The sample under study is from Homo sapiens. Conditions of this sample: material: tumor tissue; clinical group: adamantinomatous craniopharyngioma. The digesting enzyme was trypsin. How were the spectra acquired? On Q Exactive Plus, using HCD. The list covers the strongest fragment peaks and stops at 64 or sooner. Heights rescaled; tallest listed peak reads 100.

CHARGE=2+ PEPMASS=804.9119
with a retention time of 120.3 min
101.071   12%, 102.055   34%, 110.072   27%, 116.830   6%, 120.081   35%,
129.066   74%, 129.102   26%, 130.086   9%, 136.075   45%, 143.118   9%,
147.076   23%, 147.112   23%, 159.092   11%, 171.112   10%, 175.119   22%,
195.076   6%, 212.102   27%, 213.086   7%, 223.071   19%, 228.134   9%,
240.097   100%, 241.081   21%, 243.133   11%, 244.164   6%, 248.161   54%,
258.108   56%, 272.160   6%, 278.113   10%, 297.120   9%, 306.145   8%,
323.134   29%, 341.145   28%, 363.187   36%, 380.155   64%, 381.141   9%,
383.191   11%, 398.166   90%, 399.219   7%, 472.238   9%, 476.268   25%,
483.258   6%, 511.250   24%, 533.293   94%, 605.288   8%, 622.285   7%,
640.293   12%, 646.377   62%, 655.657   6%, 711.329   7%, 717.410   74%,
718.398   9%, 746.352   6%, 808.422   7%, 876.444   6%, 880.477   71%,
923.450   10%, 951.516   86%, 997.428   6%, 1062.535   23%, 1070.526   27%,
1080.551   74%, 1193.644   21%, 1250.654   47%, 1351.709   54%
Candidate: EQTGLEAYALGLDTK
Confidence in the match: near certain, 99%
Runners-up: none in contention
Modified residues: none
Calculated monoisotopic mass: 1607.8043 Da
Mass error: +3.1 ppm
Protein's organism: Homo sapiens
Precursor neutral mass: 1607.809 Da
Order not shown by the fragments: E1-Q2
Labelled peaks:
  240.097 b2-H2O
  533.293 y5
  398.166 b4-H2O
  951.516 y9
  1080.551 y10
  717.410 y7
  880.477 y8
  646.377 y6
  258.108 b2
  248.161 y2
  1351.709 y13
  1250.654 y12
  136.075 immonium Y
  363.187 y3
  102.055 a1
  341.145 b3-H2O
  129.102 y1-H2O
  476.268 y4
  511.250 b5-H2O
  147.112 y1
  1062.535 y10-H2O
  1193.644 y11
  241.081 b2-NH3
  101.071 immonium Q
  640.293 b6-H2O
  243.133 internal LE
  171.112 internal GL
  130.086 y1-NH3
  143.118 internal GL-CO
  306.145 internal AYA
  711.329 b7-H2O
  272.160 internal TGL